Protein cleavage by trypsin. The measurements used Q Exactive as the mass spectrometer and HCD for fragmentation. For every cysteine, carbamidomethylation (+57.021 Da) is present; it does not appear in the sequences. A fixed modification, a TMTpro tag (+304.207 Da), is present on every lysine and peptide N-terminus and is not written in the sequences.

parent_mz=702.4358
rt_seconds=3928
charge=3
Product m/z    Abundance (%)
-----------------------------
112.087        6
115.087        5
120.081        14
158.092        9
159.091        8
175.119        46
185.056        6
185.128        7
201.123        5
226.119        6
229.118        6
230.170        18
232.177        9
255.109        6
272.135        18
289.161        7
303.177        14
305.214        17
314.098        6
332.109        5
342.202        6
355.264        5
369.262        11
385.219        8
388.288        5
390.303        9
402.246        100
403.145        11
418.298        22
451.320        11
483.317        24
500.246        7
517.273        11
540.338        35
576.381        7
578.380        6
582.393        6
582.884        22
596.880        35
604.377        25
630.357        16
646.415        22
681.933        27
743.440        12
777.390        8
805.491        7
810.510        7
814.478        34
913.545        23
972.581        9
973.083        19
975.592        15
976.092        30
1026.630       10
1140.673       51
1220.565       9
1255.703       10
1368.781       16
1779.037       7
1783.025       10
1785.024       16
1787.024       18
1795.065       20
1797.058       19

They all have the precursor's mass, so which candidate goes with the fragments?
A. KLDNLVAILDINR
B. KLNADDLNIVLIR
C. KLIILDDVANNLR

KLDNLVAILDINR, choice A. b and y ions that find a matching peak: 18 for A, 4 for B and 5 for C.

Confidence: 99%
Peak assignments:
y(1) +R	175.119
y(2) +N	289.161
y(3) +I	402.246
y(4) +D	517.273
y(5) +L	630.357
y(6) +I	743.440
y(7) +A	814.478
y(8) +V	913.545
y(9) +L	1026.630
y(10) +N	1140.673
y(11) +D	1255.703
y(12) +L	1368.781
b(1) 2+ +K	369.262
b(3) 2+ +LD	483.317
b(4) 2+ +N	540.338
b(5) 2+ +L	596.880
b(6) 2+ +V	646.415
b(7) 2+ +A	681.933
y(1)-NH3	158.092
y(2)-NH3	272.135
y(3)-NH3	385.219
y(4)-NH3	500.246
int AI	185.128
int LD-CO	201.123
int LD	229.118
int ILD	342.202
immonium R-NH3	112.087
cleaved tag	305.214